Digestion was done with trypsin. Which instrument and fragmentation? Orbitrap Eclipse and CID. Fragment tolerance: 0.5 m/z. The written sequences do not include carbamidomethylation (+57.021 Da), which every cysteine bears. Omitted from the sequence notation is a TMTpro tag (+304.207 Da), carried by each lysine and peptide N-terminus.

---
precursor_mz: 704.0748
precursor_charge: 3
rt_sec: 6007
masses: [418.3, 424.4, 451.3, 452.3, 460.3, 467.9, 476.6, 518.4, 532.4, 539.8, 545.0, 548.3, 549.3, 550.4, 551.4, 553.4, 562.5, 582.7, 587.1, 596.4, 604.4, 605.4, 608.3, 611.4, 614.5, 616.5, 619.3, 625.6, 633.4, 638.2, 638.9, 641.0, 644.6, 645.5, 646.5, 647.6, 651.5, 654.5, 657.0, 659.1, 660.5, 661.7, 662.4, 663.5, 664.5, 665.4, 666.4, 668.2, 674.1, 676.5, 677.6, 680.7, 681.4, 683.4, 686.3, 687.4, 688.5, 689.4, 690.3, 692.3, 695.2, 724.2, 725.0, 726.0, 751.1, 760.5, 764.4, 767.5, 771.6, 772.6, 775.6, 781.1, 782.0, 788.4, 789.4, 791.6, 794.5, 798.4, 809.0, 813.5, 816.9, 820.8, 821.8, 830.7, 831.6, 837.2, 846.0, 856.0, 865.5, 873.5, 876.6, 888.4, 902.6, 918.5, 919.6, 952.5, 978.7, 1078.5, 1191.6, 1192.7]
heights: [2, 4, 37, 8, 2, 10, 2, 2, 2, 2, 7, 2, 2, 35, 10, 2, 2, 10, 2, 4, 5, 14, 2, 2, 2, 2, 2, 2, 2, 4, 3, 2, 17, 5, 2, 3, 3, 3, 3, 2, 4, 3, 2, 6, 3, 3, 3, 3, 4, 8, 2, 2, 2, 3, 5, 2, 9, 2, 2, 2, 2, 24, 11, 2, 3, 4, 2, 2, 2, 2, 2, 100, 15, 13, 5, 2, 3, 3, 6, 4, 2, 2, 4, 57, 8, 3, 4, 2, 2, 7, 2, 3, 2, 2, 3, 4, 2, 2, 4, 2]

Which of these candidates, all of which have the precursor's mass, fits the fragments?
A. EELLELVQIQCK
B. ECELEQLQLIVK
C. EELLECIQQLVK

Pick C, EELLECIQQLVK.

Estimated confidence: very high
Peak annotations:
451.3: y1
452.3: y1 isotope
550.4: y2
551.4: y2 isotope
663.5: y3
724.2: b9 2+
781.1: b10 2+
791.6: y4
830.7: b11 2+
918.5: b5
919.6: y5
1191.6: b7